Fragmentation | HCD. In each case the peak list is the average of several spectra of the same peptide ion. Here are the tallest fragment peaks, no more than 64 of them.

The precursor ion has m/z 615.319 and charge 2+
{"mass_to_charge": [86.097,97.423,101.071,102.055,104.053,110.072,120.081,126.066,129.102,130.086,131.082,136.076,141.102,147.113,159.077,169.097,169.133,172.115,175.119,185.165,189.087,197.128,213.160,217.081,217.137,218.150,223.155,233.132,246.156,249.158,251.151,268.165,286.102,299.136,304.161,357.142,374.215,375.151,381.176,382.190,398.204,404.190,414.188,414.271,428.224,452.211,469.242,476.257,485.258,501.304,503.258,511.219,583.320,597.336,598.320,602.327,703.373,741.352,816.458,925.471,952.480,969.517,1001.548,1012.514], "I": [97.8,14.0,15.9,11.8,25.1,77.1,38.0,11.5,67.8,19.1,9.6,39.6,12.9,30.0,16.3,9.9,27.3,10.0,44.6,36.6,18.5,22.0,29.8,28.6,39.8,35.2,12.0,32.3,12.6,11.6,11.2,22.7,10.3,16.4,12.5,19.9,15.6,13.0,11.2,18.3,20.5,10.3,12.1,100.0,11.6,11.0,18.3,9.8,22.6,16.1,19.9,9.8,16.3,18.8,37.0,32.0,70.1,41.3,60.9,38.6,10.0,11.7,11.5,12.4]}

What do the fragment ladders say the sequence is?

The precursor ion at m/z 615.319 carries charge 2+, so its neutral mass is 1228.623 Da.

Beginning at water plus a proton (19.018), read the y ions from the C-terminus:
y1 175.119: +156.101 = R
y2 246.156: +71.037 = A
y3 374.215: +128.059 = Q
y4 503.258: +129.043 = E
y5 602.327: +99.069 = V
y6 703.373: +101.046 = T
y7 816.458: +113.085 = L/I
y8 969.517: +153.059 = H(+15.99)
The whole peptide (MH+) lies 260.11 above the last y ion, matching a gap, perhaps L/I + M(+15.99), or P + Y

Result: <gap 260.11>H[Oxidation]LTVEQAR, incomplete where a mass is shown. L stands for leucine or isoleucine, which have the same mass.

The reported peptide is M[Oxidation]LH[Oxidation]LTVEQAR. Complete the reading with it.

260.11 = M[Oxidation]L (calculated 260.119)
The peptide's calculated mass is 1228.623 Da.

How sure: 99%
Fragment annotation:
86.097 → imm(L/I)
101.071 → imm(Q)
102.055 → imm(E)
104.053 → imm(M)
110.072 → imm(H)
175.119 → y(1)
197.128 → b(2)-CH4SO
233.132 → a(2)
246.156 → y(2)
374.215 → y(3)
476.257 → y(8)-H2O++
485.258 → y(8)++
503.258 → y(4)
583.320 → parent-CH4SO++
602.327 → y(5)
703.373 → y(6)
816.458 → y(7)
952.480 → y(8)-NH3
969.517 → y(8)